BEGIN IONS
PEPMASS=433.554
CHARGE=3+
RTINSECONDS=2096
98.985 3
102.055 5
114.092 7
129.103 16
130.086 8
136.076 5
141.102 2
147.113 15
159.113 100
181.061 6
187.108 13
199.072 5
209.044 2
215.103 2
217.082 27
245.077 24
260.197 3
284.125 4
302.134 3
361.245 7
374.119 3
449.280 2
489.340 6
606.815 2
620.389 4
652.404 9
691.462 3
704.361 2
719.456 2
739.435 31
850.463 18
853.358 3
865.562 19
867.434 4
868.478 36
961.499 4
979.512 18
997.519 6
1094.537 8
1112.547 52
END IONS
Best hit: SVDEESYKTLK [very high]
Formula: C56H91N13O22; Monoisotopic mass: 1297.6402 Da; Matched intensity: 86%; Backbone bonds with an ion: 9 of 10; Taxon: Homo sapiens; Neutral mass: 1297.640 Da; Order not shown by the fragments: S1-V2
Peaks accounted for:
  159.113 a2
  1112.547 y9
  868.478 y7
  739.435 y6
  217.082 internal-ES
  245.077 internal-DE
  850.463 y7-H2O
  979.512 y8-H2O
  129.103 y1-H2O
  147.113 y1
  187.108 b2
  652.404 y5
  1094.537 y9-H2O
  130.086 y1-NH3
  361.245 y3
  997.519 y8
  489.340 y4
  199.072 internal-ES-H2O
  136.076 immonium Y
  102.055 immonium E
  284.125 b3-H2O
  302.134 b3
  374.119 internal-DEE
  260.197 y2
  215.103 internal-VD

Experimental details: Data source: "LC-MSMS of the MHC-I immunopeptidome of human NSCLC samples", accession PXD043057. Source species: Homo sapiens. Sample conditions: material: lung tumor tissue; clinical group: non-small cell lung carcinoma; extract: MHC class I immunoprecipitation (W6/32), eluted peptides. Note that the peptides were measured with no protease digestion. The instrument used was orbitrap.